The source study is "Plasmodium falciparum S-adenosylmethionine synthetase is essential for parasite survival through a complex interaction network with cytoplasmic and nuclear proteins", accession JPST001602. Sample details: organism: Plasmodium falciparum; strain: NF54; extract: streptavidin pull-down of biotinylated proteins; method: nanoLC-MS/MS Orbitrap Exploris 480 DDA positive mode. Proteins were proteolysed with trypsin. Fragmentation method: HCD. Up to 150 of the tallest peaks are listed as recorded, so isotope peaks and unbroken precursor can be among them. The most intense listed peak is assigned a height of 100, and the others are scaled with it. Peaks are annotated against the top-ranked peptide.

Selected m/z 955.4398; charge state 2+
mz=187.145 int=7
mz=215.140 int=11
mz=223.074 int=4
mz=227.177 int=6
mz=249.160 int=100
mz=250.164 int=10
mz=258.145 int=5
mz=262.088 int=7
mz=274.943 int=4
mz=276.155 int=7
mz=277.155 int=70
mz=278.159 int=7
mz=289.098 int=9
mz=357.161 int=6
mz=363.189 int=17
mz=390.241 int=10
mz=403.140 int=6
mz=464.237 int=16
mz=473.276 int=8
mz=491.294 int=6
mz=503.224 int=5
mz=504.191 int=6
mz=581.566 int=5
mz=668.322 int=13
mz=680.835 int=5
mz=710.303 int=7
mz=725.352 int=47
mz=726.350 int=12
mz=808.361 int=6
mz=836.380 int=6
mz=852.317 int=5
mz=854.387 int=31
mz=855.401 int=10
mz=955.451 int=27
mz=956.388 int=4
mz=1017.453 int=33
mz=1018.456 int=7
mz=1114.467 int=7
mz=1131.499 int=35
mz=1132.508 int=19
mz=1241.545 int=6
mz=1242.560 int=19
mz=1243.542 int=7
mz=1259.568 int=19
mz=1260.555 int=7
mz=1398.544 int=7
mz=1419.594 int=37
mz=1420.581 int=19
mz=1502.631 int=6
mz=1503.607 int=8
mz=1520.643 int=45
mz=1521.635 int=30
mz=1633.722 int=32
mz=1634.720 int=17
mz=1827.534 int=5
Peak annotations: 276.16 = y2 +EK | 363.19 = y3 +S | 464.24 = y4 +T | 668.32 = y6 +GF | 725.35 = y7 +G | 854.39 = y8 +E | 1017.45 = y9 +Y | 1131.50 = y10 +N | 1259.57 = y11 +Q | 1419.59 = y12 +C[Carbamidomethyl] | 710.30 = y12(2+) | 1520.64 = y13 +T | 1633.72 = y14 +L | 277.16 = b2 +YI | 390.24 = b3 +L | 491.29 = b4 +T | 1242.56 = b10 | 258.15 = y2-H2O | 836.38 = y8-H2O | 1114.47 = y10-NH3 | 1241.55 = y11-H2O | 1502.63 = y13-H2O | 1503.61 = y13-NH3 | 808.36 = y14-H2O(2+) | 473.28 = b4-H2O | 249.16 = a2 | 187.15 = int. LT-CO | 215.14 = int. LT | 227.18 = int. IL | 262.09 = int. TC[Carbamidomethyl] | 289.10 = int. C[Carbamidomethyl]Q | 403.14 = int. C[Carbamidomethyl]QN | 504.19 = int. TC[Carbamidomethyl]QN | 250.16 = a2+i | 278.16 = b2+i | 726.35 = y7+i | 1018.46 = y9+i | 1132.51 = y10+i | 1521.64 = y13+i | 1634.72 = y14+i
Likeliest peptide: YILTC[Carbamidomethyl]QNYEGGFTSEK
Confidence: 0.99
Formula: C84H124N20O29S
Calculated mass: 1908.8564 Da
Precursor error: +4.5 ppm
Matched intensity: 86%
Cleavages seen: 12 of 15
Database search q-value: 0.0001
Residues whose order the peaks leave open: Y1-I2, G11-F12, E15-K16